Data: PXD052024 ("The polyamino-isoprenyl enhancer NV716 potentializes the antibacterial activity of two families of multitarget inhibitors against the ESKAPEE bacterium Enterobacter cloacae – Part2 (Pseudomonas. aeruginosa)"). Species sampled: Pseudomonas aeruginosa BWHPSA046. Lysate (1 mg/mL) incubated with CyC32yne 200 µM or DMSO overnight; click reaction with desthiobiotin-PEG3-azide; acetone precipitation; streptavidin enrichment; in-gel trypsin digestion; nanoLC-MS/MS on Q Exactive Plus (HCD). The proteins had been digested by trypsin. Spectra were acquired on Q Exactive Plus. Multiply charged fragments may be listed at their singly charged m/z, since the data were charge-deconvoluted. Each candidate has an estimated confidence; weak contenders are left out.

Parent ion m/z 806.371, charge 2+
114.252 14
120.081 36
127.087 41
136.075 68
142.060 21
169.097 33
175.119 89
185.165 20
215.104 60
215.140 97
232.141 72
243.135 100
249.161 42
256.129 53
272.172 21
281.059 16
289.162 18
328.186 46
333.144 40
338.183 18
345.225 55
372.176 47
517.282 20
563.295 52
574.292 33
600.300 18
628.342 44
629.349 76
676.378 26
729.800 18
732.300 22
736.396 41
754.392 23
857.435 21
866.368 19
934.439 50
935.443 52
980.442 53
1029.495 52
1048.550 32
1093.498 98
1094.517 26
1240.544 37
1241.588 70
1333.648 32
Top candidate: LEEFGDSQM[Oxidation]DVIGR
Chance of being right: 90%
Mods: oxidation on M9
Elemental formula: C67H106N18O26S
Monoisotopic mass: 1610.7246 Da
Bonds covered: 6 of 13
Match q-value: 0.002
Neutral mass: 1610.727 Da
Residues whose order the peaks leave open: L1-E2, G5-V11
Peak labels:
120.081 imm. F
175.119 y1
215.140 a2
232.141 y2
243.135 b2
328.186 internal DVI
345.225 y3
372.176 b3
1029.495 y10-CH4SO
1093.498 y10